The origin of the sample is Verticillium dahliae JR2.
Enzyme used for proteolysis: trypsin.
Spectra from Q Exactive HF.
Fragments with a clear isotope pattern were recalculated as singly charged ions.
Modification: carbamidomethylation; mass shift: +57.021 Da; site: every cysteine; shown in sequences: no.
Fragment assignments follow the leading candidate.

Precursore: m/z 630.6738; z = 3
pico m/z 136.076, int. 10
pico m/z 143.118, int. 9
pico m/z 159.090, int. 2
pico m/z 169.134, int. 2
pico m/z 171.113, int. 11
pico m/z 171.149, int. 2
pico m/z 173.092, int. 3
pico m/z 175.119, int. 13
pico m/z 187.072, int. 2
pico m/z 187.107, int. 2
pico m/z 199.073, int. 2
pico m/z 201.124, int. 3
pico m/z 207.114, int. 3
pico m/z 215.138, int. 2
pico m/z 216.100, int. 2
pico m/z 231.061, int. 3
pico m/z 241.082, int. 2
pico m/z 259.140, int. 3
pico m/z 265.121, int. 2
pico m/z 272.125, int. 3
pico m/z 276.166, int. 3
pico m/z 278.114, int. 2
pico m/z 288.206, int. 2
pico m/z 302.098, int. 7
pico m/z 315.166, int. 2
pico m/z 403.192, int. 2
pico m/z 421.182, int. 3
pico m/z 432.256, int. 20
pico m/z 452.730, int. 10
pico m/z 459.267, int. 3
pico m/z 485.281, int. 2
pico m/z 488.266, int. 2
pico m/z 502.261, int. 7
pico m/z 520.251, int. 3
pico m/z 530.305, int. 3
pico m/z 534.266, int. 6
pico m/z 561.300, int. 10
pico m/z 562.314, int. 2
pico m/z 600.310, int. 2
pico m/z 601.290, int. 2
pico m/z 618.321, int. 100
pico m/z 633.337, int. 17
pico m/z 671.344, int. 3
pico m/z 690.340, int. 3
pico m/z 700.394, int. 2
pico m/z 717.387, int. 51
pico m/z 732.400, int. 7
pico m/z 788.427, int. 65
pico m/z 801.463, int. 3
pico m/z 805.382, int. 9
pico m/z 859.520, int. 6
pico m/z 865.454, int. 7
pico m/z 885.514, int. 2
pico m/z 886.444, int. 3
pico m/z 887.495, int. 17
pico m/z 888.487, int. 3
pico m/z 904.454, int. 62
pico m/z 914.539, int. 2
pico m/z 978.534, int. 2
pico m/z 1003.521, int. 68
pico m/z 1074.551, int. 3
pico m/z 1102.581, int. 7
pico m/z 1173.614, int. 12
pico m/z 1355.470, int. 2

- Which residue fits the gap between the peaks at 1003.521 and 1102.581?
  The gap equals 99.060 and corresponds to valine (V), which has a residue mass of 99.068.

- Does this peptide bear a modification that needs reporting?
  No, none.

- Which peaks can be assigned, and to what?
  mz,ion
175.12,y1
276.17,y2
432.26,y4
561.30,y5
618.32,y6
717.39,y7
788.43,y8
887.50,y9
520.25,b5
633.34,b6
732.40,b7
904.45,b9
452.73,b9²⁺
1003.52,b10
502.26,b10²⁺
1102.58,b11
259.14,y2-NH3
600.31,y6-H2O
601.29,y6-NH3
886.44,b9-H2O
169.13,a2
143.12,int. VA-CO
171.11,int. VA
187.07,int. GE
201.12,int. VT
272.13,int. VGD
421.18,int. PGHE
534.27,int. PGHEL

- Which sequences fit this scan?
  {"VPGHELVGDVVAVGEGVTR": 0.99}

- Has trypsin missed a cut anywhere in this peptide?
  Missed cleavages: none.

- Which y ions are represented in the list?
  y1, y2, y4, y5, y6, y7, y8 and y9.

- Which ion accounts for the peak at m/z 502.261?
  m/z 502.261 = b10²⁺; the first 10 residues (VPGHELVGDV), charge 2+.

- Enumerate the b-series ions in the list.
  b5, b6, b7, b9, b10 and b11.